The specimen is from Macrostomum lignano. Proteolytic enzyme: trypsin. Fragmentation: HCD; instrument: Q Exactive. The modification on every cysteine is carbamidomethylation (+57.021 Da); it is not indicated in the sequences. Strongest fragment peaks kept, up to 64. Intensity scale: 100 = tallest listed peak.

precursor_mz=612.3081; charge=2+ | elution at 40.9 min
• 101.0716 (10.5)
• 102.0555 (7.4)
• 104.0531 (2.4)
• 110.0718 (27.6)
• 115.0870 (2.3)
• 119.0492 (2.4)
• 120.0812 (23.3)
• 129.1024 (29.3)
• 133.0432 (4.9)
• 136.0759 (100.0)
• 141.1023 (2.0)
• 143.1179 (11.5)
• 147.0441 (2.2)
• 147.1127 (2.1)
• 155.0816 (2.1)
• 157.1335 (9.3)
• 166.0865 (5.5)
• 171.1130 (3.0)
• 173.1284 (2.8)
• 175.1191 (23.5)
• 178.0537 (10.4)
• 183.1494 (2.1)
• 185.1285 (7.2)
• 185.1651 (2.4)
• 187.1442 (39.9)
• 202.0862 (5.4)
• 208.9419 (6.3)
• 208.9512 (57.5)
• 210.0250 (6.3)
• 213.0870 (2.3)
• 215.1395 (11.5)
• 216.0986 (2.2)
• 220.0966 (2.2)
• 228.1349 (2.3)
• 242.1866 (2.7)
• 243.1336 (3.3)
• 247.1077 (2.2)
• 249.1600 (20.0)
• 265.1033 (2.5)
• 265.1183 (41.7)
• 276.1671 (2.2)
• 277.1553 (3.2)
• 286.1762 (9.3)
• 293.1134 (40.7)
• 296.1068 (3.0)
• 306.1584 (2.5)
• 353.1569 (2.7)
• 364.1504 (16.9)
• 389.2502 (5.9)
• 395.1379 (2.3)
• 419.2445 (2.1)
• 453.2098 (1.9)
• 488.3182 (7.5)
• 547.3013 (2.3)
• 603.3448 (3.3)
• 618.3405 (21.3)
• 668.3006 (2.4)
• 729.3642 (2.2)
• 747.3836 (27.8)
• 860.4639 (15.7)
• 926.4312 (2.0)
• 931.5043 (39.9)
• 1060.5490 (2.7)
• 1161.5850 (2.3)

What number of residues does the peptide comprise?
It has 10 residues.

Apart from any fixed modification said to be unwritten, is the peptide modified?
No, none.

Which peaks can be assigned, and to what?
136.0759 is Y immonium; 265.1183 is a2; 293.1134 is b2; 931.5043 is y8; 747.3836 is y6; 175.1191 is y1; 618.3405 is y5; 364.1504 is b3; 860.4639 is y7; 215.1395 is int LE-CO; 101.0716 is Q immonium; 157.1335 is int AL-CO; 102.0555 is E immonium; 185.1285 is int AL; 243.1336 is int LE; 1060.5490 is y9; 306.1584 is y2; 104.0531 is M immonium; 547.3013 is y4; 729.3642 is y6-H2O; 419.2445 is y3

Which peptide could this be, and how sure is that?
* YEALEAQLMR (confidence 99%)

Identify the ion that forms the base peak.
mz=136.0759; ion=Y immonium; description=the immonium ion of tyrosine

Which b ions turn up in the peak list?
b2 and b3.